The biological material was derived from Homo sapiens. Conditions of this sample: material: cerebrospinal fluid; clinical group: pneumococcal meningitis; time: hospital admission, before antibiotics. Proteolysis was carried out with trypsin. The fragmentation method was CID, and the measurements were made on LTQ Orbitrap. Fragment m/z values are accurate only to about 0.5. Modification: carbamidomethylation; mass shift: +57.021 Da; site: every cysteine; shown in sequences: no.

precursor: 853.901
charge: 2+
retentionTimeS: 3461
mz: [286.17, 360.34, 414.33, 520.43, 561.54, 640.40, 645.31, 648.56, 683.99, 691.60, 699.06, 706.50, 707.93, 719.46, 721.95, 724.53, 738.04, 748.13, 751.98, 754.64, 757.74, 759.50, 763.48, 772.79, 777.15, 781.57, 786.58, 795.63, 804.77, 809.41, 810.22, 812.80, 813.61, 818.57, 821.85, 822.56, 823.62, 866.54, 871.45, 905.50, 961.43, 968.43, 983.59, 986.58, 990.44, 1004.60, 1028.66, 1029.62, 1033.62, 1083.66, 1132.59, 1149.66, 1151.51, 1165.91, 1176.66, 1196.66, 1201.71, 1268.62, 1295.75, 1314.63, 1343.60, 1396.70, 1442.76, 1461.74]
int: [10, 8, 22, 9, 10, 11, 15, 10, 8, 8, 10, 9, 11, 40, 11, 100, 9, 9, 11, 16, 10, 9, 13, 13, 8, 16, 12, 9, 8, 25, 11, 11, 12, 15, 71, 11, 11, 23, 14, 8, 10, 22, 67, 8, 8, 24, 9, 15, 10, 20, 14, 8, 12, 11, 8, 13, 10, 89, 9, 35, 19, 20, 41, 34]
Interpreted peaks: 699.06 [y12^2]; 706.50 [b6-H2O]; 724.53 [b6]; 772.79 [y13^2]; 795.63 [b13^2]; 968.43 [b8]; 983.59 [y8]; 1083.66 [b9]; 1196.66 [b10]; 1268.62 [y11]; 1343.60 [b11]; 1396.70 [y12]; 1442.76 [b12]
Proposed peptides: {"YFKPGMPFDLM[Oxidation]VFV": 0.99}
Mods: oxidation on M11
Share of listed intensity explained: 37%
Bonds covered: 10 of 13
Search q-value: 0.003
Protein match: Complement C3 (C3, P01024)
Position in protein: 363-376
Precursor neutral mass: 1705.787 Da